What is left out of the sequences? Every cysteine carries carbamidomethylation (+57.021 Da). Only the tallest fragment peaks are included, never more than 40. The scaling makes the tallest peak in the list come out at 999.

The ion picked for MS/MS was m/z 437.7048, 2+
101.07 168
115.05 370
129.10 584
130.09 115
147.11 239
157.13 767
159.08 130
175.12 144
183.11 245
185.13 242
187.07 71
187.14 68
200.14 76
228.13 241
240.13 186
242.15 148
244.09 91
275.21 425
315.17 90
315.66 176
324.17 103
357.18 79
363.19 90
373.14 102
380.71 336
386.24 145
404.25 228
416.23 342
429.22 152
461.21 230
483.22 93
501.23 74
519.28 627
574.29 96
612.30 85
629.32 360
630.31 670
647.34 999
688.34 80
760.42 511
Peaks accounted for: 175.12 -> y1 +R | 461.21 -> y4 +GND | 574.29 -> y5 +L | 688.34 -> y6 +N | 187.07 -> b2 +DA | 159.08 -> a2
Top candidate: DANLGNDR [0.90]
PTMs: none; Molecular formula: C33H55N13O15; Calculated mass: 873.3941 Da; Share of listed intensity explained: 8%; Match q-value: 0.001; Neutral mass: 873.395 Da

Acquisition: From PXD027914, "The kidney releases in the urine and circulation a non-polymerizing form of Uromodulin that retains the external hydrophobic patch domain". The protein sample was treated with trypsin for digestion. Fragmentation was carried out by HCD.